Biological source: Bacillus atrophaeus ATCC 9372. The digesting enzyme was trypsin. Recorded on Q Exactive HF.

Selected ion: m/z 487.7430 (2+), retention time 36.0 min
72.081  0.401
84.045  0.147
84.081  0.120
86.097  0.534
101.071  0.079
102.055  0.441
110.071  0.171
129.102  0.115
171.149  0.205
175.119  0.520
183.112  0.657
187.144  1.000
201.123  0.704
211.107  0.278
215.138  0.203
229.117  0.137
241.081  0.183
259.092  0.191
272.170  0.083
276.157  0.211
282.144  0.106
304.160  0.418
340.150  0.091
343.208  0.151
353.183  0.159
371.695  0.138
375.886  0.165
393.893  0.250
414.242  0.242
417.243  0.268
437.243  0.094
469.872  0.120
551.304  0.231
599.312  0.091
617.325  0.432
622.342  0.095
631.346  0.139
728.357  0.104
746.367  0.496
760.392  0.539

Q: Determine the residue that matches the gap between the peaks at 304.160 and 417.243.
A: Peak-to-peak difference 113.083; matches leucine or isoleucine (L/I), residue mass 113.084.

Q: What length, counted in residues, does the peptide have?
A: Its length is 8 residues.

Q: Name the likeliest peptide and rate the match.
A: EVEEAIER
Probability correct: 0.99

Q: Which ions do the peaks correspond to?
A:
m/z 201.12: a2
m/z 86.10: imm(L/I)
m/z 175.12: y1
m/z 746.37: y6
m/z 102.06: a1
m/z 617.33: y5
m/z 304.16: y2
m/z 72.08: imm(V)
m/z 211.11: b2-H2O
m/z 417.24: y3
m/z 259.09: internal-EE
m/z 241.08: internal-EE-H2O
m/z 84.05: imm(E-H2O)
m/z 229.12: b2
m/z 728.36: y6-H2O
m/z 340.15: b3-H2O
m/z 599.31: y5-H2O

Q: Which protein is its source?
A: Aldehyde dehydrogenase (BATR1942_20665, A0ABN3ZJD4), residues 26 to 33.

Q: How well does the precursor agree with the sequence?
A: The error is -0.2 ppm, given a calculated m/z of 487.7431.

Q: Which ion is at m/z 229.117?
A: The peak at m/z 229.117 comes from b2, that is, the first 2 residues (EV), charge 1+.

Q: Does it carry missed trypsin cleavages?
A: No.